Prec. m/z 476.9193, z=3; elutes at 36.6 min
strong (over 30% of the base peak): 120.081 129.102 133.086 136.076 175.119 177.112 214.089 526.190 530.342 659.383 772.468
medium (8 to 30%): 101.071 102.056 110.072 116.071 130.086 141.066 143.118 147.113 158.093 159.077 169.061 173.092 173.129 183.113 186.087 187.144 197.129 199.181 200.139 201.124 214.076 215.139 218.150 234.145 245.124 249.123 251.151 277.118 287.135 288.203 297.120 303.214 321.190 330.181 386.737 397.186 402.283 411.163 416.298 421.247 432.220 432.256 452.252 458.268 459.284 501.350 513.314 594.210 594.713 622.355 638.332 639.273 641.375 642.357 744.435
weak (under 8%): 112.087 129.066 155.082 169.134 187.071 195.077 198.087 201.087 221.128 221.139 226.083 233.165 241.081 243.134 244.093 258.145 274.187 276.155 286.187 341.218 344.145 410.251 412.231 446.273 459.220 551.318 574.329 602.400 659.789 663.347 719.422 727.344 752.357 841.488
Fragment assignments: y1 175.119 | y2 303.214 | y3 416.298 | y4 530.342 | y5 659.383 | y6 772.468 | y6++ 386.737 | b2 186.087 | y2-NH3 286.187 | y3-NH3++ 200.139 | y4-NH3 513.314 | y5-H2O 641.375 | y5-NH3 642.357 | y5-H2O++ 321.190 | b2-NH3 169.061 | b3-NH3 297.120 | b4-H2O 411.163 | b5-H2O 526.190 | b6-H2O 639.273 | b7-H2O 752.357 | a1 101.071 | a2 158.093 | DDL internal 344.145 | Imm-E 102.056 | Imm-R-NH3 112.087
Rank 1: QGQDDLLENIKR
Probability: 99%
Theoretical neutral mass: 1427.7369 Da | Intensity explained: 33% | Bonds covered: 7 of 11 | Protein: Heat shock factor protein 2 (HSF2, Q03933) | Residues: 98-109 | Species: Homo sapiens

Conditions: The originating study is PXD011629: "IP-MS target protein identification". Sample conditions: material: SDS-PAGE gel band of immunoprecipitate; treatment: immunoprecipitation with monoclonal antibody; extract: antibody pull-down, in-gel digest. Peptides were generated by digestion with trypsin. Fragmented using HCD.